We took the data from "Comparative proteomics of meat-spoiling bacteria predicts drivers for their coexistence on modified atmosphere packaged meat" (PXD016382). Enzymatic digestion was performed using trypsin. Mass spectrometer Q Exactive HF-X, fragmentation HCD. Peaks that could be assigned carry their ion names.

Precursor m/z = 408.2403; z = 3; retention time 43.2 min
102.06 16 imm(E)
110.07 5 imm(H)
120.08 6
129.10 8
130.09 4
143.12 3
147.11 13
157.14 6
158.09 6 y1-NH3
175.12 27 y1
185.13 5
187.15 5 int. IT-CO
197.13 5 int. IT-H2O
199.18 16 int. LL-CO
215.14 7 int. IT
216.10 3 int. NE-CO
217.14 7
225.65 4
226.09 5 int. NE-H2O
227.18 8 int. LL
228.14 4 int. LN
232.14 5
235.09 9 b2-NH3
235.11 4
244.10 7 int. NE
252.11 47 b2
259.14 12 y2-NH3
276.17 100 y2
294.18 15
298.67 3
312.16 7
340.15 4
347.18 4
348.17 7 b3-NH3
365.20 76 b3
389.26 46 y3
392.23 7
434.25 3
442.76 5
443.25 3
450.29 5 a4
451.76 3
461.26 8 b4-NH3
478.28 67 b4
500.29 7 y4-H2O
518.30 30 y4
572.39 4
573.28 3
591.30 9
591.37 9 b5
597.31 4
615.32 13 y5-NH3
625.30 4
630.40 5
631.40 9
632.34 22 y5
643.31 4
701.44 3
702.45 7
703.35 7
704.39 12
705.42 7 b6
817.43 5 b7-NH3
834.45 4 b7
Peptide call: NHLLLNEITR, 99%
Chemical formula: C53H91N17O16
Theoretical neutral mass: 1221.6830 Da
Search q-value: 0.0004
Residues whose order the peaks leave open: N1-H2